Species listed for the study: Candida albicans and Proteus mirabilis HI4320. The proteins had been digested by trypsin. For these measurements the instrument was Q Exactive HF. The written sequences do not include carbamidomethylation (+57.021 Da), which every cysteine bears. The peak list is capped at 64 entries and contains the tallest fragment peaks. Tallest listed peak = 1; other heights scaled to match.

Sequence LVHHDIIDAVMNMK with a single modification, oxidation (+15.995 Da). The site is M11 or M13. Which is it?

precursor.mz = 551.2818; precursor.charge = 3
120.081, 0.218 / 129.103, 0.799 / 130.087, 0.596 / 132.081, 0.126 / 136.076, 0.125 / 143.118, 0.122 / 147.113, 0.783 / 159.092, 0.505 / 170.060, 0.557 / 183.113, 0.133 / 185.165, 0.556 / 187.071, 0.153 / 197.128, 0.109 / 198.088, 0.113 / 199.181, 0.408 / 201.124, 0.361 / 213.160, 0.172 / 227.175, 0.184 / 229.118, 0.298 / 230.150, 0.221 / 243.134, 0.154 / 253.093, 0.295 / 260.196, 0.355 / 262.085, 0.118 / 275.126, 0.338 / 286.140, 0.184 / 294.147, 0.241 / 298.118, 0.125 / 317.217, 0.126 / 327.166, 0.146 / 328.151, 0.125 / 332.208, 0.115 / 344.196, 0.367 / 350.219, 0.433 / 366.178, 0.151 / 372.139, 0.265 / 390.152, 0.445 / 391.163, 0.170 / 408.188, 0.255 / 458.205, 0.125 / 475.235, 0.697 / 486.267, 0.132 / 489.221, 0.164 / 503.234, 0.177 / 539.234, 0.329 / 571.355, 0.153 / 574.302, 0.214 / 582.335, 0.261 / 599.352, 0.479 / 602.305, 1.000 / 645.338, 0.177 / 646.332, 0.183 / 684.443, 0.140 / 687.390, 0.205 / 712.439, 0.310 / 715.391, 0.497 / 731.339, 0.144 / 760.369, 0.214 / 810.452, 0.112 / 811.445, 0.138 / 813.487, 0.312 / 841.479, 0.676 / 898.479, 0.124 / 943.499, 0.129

The site is M13, and the peptide is written LVHHDIIDAVMNM[Oxidation]K. On the basis of y2 at 294.147 and y3 at 408.188, the site that fits is M13, not M11.

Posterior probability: 98%
Ion assignments: y1 (147.113), y2 (294.147), y3 (408.188), y4 (539.234), b2 (213.160), b3 (350.219), b5 (602.305), b6 (715.391), b8 (943.499), y1-H2O (129.103), y1-NH3 (130.087), y2-CH4SO (230.150), y3-CH4SO (344.196), y3-NH3 (391.163), y4-CH4SO (475.235), y5-CH4SO (574.302), y6-CH4SO (645.338), y7-CH4SO (760.369), b3-H2O (332.208), b7-H2O (810.452), a2 (185.165), a6 (687.390), int. DAV (286.140), int. HDI (366.178), int. HHD (390.152), int. VHHD (489.221), int. HHDI (503.234)